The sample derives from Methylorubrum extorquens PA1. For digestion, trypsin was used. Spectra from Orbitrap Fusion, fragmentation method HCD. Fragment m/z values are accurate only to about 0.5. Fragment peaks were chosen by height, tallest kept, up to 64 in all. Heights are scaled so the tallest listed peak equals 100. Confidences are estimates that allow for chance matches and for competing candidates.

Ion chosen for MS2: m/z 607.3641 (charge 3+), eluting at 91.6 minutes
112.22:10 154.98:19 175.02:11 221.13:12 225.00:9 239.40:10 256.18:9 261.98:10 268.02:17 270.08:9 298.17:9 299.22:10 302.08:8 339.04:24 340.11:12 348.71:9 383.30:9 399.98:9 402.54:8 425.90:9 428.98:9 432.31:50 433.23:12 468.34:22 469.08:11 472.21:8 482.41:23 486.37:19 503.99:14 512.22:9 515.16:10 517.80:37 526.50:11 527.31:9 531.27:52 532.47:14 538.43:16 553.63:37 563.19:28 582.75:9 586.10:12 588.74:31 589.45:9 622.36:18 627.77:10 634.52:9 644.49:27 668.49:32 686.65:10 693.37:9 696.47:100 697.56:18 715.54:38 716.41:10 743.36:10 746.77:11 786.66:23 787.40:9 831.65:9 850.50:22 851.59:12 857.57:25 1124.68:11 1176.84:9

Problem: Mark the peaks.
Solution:
432.31: y4
531.27: y5
644.49: y6
715.54: y7
786.66: y8
857.57: y9
1124.68: y12
563.19: y12++
486.37: b4
696.47: b6
348.71: b6++
850.50: b8
425.90: b8++
482.41: b9++
517.80: b10++
553.63: b11++
1176.84: b12
588.74: b12++
468.34: b4-H2O
433.23: y4 13C
532.47: y5 13C
697.56: b6 13C
716.41: y7 13C
851.59: b8 13C

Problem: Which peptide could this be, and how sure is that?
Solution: RDLTPIPGIAAAIVGLSR, probability 0.99